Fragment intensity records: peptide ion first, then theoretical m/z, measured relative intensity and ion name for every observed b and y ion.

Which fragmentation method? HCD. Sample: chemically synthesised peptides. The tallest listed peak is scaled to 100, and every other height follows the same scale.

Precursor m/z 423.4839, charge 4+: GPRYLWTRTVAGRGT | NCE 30
120.066	2	y1+
155.081	1	b2+
177.087	1	y2+
237.627	1	b4++
294.169	2	b5++
311.183	8	b3+
331.185	1	y7++
333.188	1	y3+
344.191	1	b8+++
377.873	1	b9+++
387.208	2	b6++
390.210	11	y4+
409.236	13	y8++
459.759	76	y9++
461.247	15	y5+
474.246	11	b4+
512.951	8	y13+++
515.783	4	b8++
545.302	5	y14+++
552.799	100	y10++
566.307	5	b9++
587.330	17	b5+
609.341	4	y11++
615.841	3	b10++
661.363	5	y7+
690.873	1	y12++
773.409	1	b6+

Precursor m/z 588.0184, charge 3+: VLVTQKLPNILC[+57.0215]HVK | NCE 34
147.113	43	y1+
213.160	57	b2+
246.181	4	y2+
383.240	7	y3+
490.771	12	y8++
541.334	10	b5+
543.271	19	y4+
547.313	5	y9++
611.360	10	y10++
656.355	20	y5+
725.914	17	y12++
769.439	4	y6+
775.448	19	y13++
831.990	8	y14++
883.482	8	y7+
980.535	100	y8+
1093.619	22	y9+
1221.714	8	y10+

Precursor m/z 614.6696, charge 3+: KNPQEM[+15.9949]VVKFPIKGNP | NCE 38
116.071	100	y1+
230.114	8	y2+
243.145	30	b2+
287.135	4	y3+
299.153	6	b5++
340.198	5	b3+
372.671	10	b6++
415.230	32	y4+
468.257	7	b4+
528.314	14	y5+
597.299	18	b5+
609.321	9	b10++
625.367	47	y6+
744.334	15	b6+
751.905	5	y13++
772.435	19	y7+
800.432	6	y14++
843.403	14	b7+
900.530	13	y8+
942.471	11	b8+

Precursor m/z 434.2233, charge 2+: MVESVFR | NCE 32
175.119	12	y1+
231.116	14	b2+
322.187	5	y2+
360.159	1	b3+
421.256	4	y3+
508.288	32	y4+
637.330	100	y5+
736.399	32	y6+

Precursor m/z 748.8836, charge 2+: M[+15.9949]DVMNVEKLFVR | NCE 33
175.119	30	y1+
263.070	51	b2+
274.187	14	y2+
362.138	77	b3+
421.256	40	y3+
445.777	2	y7++
493.179	12	b4+
502.798	13	y8++
534.340	38	y4+
538.759	1	b9++
568.318	19	y9++
607.221	8	b5+
617.852	30	y10++
662.435	43	y5+
675.366	7	y11++
706.290	10	b6+
791.477	100	y6+
835.332	2	b7+
890.546	51	y7+
963.427	1	b8+
1004.589	94	y8+
1076.511	4	b9+
1135.629	67	y9+
1223.580	1	b10+
1234.698	13	y10+
1322.648	1	b11+
1349.725	5	y11+

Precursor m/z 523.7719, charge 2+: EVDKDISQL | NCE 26
132.102	100	y1+
229.118	36	b2+
260.160	41	y2+
344.145	1	b3+
347.193	37	y3+
350.679	2	b6++
394.195	4	b7++
458.225	7	b8++
459.251	2	y8++
472.240	16	b4+
575.304	3	y5+
587.267	13	b5+
700.351	42	b6+
703.398	12	y6+
787.383	42	b7+
818.425	100	y7+
915.442	41	b8+
917.494	5	y8+

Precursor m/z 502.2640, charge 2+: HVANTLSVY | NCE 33
182.081	100	y1+
237.135	47	b2+
262.135	7	b5++
281.150	27	y2+
308.172	13	b3+
318.677	5	b6++
362.193	18	b7++
368.182	3	y3+
422.215	23	b4+
523.262	96	b5+
636.346	25	b6+
723.378	56	b7+
822.447	9	b8+